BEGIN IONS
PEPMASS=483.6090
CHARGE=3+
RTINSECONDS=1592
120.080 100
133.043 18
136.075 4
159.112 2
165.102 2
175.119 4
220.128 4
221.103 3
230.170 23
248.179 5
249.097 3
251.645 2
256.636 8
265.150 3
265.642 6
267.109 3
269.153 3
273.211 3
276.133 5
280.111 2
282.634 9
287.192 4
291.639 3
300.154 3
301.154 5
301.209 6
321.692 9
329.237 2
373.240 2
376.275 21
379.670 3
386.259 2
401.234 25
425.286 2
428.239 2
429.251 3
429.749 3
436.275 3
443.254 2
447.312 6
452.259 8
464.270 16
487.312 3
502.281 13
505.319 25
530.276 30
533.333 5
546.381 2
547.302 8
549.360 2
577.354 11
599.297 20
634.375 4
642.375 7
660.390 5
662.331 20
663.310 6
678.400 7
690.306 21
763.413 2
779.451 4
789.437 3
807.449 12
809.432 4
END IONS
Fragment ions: immonium Y 136.075, tag ion 230.170, a1 273.211, b1 301.209, y3²⁺ 321.692, y1 376.275, a2 436.275, b2 464.270, y2-H2O 487.312, y2 505.319, a3 549.360, b3 577.354, y3 642.375, b4-H2O 660.390, b4 678.400, a5 779.451, b5-H2O 789.437, b5 807.449
Leading candidate: (tmt)-AYLTEHEK(tmt) (0.99)
Precursor mass error: -1.7 ppm
Matched intensity: 29%
Bonds covered: 7 of 7
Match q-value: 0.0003
Protein match: Zinc finger protein 260 (ZNF260, Q3ZCT1)
Position in protein: 149-156
Order taken from the database: none

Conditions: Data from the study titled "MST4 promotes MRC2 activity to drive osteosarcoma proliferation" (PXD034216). The specimen is from Homo sapiens. The sample: strain: SaOS-2; material: osteosarcoma cells; tmt mix: MST4 overexpression and empty vector control, three replicates each. The proteins had been digested by trypsin. The peptide ions were fragmented by HCD; the mass spectrometer was Orbitrap Fusion.